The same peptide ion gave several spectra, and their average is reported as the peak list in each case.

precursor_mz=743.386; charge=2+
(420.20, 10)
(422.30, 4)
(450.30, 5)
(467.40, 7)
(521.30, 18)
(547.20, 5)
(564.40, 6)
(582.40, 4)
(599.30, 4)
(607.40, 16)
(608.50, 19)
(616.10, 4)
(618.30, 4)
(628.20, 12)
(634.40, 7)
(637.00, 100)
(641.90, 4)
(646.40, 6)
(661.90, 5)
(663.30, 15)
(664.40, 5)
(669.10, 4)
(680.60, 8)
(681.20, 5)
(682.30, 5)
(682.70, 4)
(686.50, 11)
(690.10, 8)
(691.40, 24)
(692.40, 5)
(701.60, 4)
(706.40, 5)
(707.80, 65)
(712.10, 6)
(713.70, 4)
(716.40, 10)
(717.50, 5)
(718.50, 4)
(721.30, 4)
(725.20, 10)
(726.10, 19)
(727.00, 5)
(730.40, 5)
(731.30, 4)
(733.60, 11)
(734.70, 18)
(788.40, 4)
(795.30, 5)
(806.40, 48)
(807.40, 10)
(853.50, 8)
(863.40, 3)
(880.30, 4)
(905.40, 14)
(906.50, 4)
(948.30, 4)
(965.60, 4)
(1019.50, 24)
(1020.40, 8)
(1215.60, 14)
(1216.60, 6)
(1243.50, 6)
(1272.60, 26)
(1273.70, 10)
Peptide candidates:
#1 NVGPVNVDGLTSASR | secure, 99%
PTMs: none | Chemical formula: C61H104N20O23 | Protein match: ATPase synthesis protein 25, mitochondrial (atp25, Q09726) | Residues: 149-163 | Protein's organism: Schizosaccharomyces pombe
Fragment matches: y4 420.20 | b5-NH3 450.30 | b5 467.40 | y5 521.30 | b6-NH3 564.40 | y12(2+) 608.50 | y6 634.40 | y13(2+) 637.00 | b7-NH3 663.30 | b7-NH3 iso1 664.40 | y14(2+) 686.50 | y7 691.40 | y7 iso1 692.40 | parent-H2O(2+) 734.70 | y8-H2O 788.40 | b8 795.30 | y8 806.40 | y8 iso1 807.40 | y9 905.40 | y9 iso1 906.50 | b10 965.60 | y10 1019.50 | y10 iso1 1020.40 | y12 1215.60 | y12 iso1 1216.60 | y13 1272.60 | y13 iso1 1273.70

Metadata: Sample species: Schizosaccharomyces pombe. Fragmentation mode: CID. Expect fragment mass errors of up to 0.5 m/z.